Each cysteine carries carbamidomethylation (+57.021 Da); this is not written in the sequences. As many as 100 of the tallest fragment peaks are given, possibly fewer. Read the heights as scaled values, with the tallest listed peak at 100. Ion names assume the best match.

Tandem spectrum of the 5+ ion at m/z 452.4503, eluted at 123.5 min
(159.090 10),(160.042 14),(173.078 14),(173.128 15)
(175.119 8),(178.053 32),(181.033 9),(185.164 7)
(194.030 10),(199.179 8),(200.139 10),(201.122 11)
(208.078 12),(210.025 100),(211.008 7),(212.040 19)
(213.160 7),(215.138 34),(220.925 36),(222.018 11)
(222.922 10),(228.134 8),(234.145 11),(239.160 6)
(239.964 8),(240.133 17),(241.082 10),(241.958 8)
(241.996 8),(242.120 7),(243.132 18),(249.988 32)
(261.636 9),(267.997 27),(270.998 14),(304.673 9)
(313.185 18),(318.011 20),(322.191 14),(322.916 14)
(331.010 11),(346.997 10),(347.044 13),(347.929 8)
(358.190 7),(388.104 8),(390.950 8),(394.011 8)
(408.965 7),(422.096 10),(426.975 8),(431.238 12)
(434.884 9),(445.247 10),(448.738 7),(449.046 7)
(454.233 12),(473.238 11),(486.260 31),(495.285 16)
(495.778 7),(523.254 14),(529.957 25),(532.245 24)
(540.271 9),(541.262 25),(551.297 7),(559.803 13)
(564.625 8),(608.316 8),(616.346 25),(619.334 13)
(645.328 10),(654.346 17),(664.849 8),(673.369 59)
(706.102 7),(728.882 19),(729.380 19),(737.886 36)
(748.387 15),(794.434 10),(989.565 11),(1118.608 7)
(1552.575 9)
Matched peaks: y2 (234.145); y5 (619.334); y6 (748.387); y7^2 (431.238); y8 (989.565); y8^2 (495.285); y9 (1118.608); y9^2 (559.803); y10^2 (616.346); y11^2 (673.369); y12^2 (737.886); y13^2 (794.434); y13^3 (529.957); y4-H2O (473.238); y9-NH3^2 (551.297); y11-NH3^2 (664.849); y12-H2O^2 (728.882); y12-NH3^2 (729.380); b2-NH3 (240.133); b4-NH3 (454.233); b5-H2O (540.271); b5-NH3 (541.262); b6-NH3 (654.346); b8-NH3^2 (448.738); parent-NH3^5 (449.046)
Top hit: QKVDSLLENLEKIEKEQSK (confidence 99%)
Mods: none | Formula: C97H168N26O35 | Mass error: -0.6 ppm | Backbone bonds with an ion: 10 of 18 | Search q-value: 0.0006 | Neutral mass: 2257.215 Da | Order not fixed by the main ion series: Q1-L6, K15-Q17, S18-K19

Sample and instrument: The study's record names Homo sapiens and Mus musculus. Protease for the digest: trypsin. Note that the instrument was Q Exactive.